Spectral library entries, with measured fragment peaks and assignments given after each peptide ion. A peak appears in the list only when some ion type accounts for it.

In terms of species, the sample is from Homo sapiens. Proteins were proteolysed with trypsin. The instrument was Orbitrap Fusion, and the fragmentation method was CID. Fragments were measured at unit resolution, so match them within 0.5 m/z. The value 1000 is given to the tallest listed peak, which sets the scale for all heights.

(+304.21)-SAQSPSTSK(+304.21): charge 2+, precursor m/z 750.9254
m=392.3 h=227 b(1); m=451.4 h=169 y(1); m=463.4 h=203 b(2); m=538.5 h=193 y(2); m=591.4 h=429 b(3); m=660.3 h=149 b(4)-H2O
m=678.5 h=554 b(4); m=679.5 h=174 b(4) isotope; m=742.1 h=814 prec-H2O^2+; m=823.6 h=1000 y(5); m=824.6 h=172 y(5) isotope; m=910.6 h=515 y(6)
m=911.5 h=138 y(6) isotope; m=963.6 h=108 b(7); m=1021.6 h=121 y(7)-NH3; m=1038.6 h=176 y(7); m=1109.7 h=171 y(8); m=1110.7 h=119 y(8) isotope
Confidence in the match: 99%

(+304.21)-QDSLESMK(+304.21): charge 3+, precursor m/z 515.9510
m=335.2 h=178 y(3)^2+; m=365.8 h=79 b(4)-H2O^2+; m=390.8 h=57 y(4)-H2O^2+; m=399.8 h=79 y(4)^2+; m=439.3 h=345 b(5)^2+; m=451.3 h=1000 y(1)
m=452.3 h=160 y(1) isotope; m=473.9 h=282 b(6)-H2O^2+; m=482.6 h=437 b(6)^2+; m=499.6 h=84 y(6)^2+; m=510.0 h=435 prec-H2O^3+; m=539.4 h=732 b(7)-H2O^2+
m=548.4 h=353 b(2) or b(7)^2+; m=582.4 h=135 y(2); m=635.3 h=67 b(3); m=669.4 h=125 y(3); m=748.4 h=100 b(4); m=877.5 h=130 b(5)
m=878.4 h=55 b(5) isotope; m=946.5 h=144 b(6)-H2O; m=947.6 h=68 b(6)-H2O isotope; m=964.5 h=65 b(6)
Confidence in the match: 99%